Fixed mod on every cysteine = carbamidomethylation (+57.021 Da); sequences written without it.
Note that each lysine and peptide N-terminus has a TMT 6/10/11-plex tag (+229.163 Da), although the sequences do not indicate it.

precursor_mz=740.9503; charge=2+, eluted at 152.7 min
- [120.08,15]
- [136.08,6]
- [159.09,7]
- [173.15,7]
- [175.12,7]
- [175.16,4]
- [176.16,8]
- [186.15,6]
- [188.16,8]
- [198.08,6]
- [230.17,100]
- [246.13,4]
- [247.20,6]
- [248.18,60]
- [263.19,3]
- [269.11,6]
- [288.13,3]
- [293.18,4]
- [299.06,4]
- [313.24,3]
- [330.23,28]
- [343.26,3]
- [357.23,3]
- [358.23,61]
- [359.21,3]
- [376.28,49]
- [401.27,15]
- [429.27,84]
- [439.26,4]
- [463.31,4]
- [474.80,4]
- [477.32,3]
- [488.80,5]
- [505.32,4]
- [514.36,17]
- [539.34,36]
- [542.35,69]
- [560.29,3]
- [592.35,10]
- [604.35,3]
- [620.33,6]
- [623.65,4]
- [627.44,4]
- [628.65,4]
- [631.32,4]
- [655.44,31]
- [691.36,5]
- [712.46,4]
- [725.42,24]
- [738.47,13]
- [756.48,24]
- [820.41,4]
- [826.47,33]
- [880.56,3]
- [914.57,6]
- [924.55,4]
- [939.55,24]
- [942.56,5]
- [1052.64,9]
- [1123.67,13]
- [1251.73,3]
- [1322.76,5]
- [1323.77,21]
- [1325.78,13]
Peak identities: y1 = 376.28, y2 = 539.34, y3 = 725.42, y4 = 826.47, y5 = 939.55, y6 = 1052.64, y7 = 1123.67, b1 = 358.23, b2 = 429.27, b3 = 542.35, b4 = 655.44, b5 = 756.48, b6 = 942.56, b5-H2O = 738.47, b6-H2O = 924.55, a1 = 330.23, a2 = 401.27, a3 = 514.36, a4 = 627.44, a6 = 914.57, internal TW = 288.13, imm Y = 136.08, imm W = 159.09, whole tag = 230.17
Potential peptides: {"QAIITWYK": "99%"}
Chemical formula: C66[13C]8H115N13[15N]2O16
Calculated monoisotopic mass: 1479.8855 Da
Bonds covered: 7 of 7
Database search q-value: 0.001
Species: Homo sapiens
Observed mass: 1479.886 Da
Specificity: one end was not made by the enzyme
Residues whose order the peaks leave open: none

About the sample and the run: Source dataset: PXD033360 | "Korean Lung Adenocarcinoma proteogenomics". The sample material stems from Homo sapiens. The sample: material: lung tissue; clinical group: never-smoker lung adenocarcinoma without EGFR or ALK alteration; extract: tryptic peptides, high-pH reversed-phase fraction, global proteome; fraction: 2. Proteolytic enzyme: trypsin. Run on Q Exactive, fragmented with HCD.